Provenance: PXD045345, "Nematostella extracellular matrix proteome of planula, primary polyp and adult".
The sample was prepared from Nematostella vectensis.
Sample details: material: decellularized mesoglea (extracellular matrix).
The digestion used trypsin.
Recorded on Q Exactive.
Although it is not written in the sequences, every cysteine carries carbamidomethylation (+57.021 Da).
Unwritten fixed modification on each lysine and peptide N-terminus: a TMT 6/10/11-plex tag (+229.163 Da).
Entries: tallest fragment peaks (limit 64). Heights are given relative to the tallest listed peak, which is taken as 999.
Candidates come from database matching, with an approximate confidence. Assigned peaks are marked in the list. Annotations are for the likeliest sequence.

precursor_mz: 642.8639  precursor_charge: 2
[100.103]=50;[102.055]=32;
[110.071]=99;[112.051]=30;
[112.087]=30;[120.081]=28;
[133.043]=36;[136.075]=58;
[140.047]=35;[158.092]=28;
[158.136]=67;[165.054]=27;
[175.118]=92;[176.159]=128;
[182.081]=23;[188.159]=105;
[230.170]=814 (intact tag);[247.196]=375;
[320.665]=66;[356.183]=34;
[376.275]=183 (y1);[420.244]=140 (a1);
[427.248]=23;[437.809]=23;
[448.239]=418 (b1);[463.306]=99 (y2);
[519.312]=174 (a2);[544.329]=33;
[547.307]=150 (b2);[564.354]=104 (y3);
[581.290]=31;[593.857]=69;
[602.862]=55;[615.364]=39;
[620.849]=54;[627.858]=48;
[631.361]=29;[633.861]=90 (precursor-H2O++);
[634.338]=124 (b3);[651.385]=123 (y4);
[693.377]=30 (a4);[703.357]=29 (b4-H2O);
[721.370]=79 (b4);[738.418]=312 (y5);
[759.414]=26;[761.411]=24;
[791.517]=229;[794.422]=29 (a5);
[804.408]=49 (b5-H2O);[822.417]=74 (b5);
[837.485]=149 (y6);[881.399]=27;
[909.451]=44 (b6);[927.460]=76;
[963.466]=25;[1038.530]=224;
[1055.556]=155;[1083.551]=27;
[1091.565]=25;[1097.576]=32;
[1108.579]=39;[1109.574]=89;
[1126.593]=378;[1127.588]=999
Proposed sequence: W(diox)VSSTSK (90%)
Modifications: dioxidation on W1; Chemical formula: C51[13C]8H95N11[15N]2O18; Theoretical neutral mass: 1283.7127 Da; Intensity explained: 44%; Cleavages seen: 6 of 6; Species: Nematostella vectensis; Neutral mass: 1283.713 Da; Order taken from the database: none